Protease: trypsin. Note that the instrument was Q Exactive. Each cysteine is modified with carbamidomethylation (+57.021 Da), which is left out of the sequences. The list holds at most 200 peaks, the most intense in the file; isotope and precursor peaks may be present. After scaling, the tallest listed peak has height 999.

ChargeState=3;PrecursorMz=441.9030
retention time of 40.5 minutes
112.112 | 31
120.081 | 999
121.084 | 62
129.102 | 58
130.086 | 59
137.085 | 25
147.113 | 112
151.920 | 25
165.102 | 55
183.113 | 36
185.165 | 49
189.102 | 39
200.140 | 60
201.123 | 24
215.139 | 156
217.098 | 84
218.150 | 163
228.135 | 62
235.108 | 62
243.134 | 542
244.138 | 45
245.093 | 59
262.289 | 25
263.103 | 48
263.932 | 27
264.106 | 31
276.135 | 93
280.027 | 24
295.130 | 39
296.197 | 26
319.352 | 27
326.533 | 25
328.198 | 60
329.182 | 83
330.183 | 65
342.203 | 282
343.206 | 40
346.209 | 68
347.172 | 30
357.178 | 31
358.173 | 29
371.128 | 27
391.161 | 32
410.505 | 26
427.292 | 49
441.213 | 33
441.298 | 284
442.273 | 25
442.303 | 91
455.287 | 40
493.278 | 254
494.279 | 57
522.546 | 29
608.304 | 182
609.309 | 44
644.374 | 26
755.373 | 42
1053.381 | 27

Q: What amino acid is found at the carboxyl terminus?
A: Lysine [K].

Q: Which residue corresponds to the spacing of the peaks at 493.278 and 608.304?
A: Here the gap is 115.026, a match for aspartate (D) with its residue mass of 115.027.

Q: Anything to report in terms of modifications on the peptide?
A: None.

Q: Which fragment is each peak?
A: 120.081 = imm. F; 121.084 = imm. F isotope; 129.102 = y1-H2O; 130.086 = y1-NH3; 147.113 = y1; 200.140 = y2-H2O; 201.123 = y2-NH3; 215.139 = a2; 218.150 = y2; 228.135 = int(LN); 235.108 = int(FD-CO); 243.134 = b2; 244.138 = b2 isotope; 263.103 = int(FD); 276.135 = int(FQ); 328.198 = y3-H2O; 329.182 = y3-NH3; 342.203 = b3; 343.206 = b3 isotope; 346.209 = y3; 347.172 = int(FQA); 391.161 = int(DFQ); 427.292 = a4; 455.287 = b4; 493.278 = y4; 494.279 = y4 isotope; 608.304 = y5; 609.309 = y5 isotope; 755.373 = y6

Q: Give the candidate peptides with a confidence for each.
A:
1) LEVLNFDFQAK - 99%

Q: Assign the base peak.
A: m/z 120.081 corresponds to imm. F, i.e. the immonium ion of phenylalanine.

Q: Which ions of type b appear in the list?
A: b2, b3 and b4.